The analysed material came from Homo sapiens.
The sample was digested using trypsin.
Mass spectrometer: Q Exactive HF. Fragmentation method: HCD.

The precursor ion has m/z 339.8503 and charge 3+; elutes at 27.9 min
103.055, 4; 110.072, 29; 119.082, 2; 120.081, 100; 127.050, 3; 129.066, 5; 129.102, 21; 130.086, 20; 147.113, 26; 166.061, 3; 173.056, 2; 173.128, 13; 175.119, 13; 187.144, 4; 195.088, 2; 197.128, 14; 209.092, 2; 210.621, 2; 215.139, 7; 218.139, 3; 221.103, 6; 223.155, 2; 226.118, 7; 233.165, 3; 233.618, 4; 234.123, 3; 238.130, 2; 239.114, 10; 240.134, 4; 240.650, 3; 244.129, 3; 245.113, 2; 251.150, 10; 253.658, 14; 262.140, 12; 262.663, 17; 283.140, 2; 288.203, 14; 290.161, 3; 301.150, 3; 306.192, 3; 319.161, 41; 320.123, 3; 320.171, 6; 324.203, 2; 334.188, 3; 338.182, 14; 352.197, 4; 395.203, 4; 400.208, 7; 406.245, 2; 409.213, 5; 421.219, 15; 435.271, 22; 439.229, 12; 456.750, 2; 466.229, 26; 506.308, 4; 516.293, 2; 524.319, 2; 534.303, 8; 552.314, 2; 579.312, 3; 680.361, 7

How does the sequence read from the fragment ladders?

Precursor neutral mass is 1016.529 Da (m/z 339.8503, charge state 3+).

y series (read from the C-terminus; start 19.018, water plus a proton):
y1 147.113: +128.095 = K
y2 262.140: +115.027 = D
y3 319.161: +57.021 = G
y4 466.229: +147.068 = F
y5 579.312: +113.083 = L/I
y6 680.361: +101.049 = T
Delta (MH+ - last y): 337.18 = unidentified residues

b series, N-terminal end first, starting from the mass of a proton (1.007):
b(n) 338.182: +337.175 = unidentified residues
b(n) 439.229: +101.047 = T
b(n) 552.314: +113.085 = L/I

The steps fix {337.175}TLFGDK, where a mass stands for residues that they leave open. L is written for L/I.

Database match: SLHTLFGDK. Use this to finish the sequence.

337.175: SLH, 337.175 by calculation
The whole peptide comes to 1016.529 Da, against 1016.529 measured.

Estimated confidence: 0.99
Annotation: 120.081 -> immonium F; 319.161 -> y3; 110.072 -> immonium H; 466.229 -> y4; 147.113 -> y1; 129.102 -> y1-H2O; 130.086 -> y1-NH3; 421.219 -> b4-H2O; 338.182 -> b3; 197.128 -> TL-H2O internal; 173.128 -> a2; 262.140 -> y2; 439.229 -> b4; 239.114 -> HT internal; 251.150 -> LH internal; 534.303 -> b5-H2O; 680.361 -> y6; 215.139 -> TL internal; 400.208 -> y7-H2O++; 320.171 -> b3-H2O; 221.103 -> HT-H2O internal; 409.213 -> y7++; 352.197 -> LHT internal; 233.618 -> y4++; 187.144 -> TL-CO internal; 244.129 -> y2-H2O; 320.123 -> FGD internal; 579.312 -> y5; 290.161 -> y5++; 334.188 -> LHT-H2O internal; 301.150 -> y3-H2O; 552.314 -> b5; 245.113 -> y2-NH3; 173.056 -> GD internal; 223.155 -> LH-CO internal; 524.319 -> a5; 456.750 -> y8-H2O++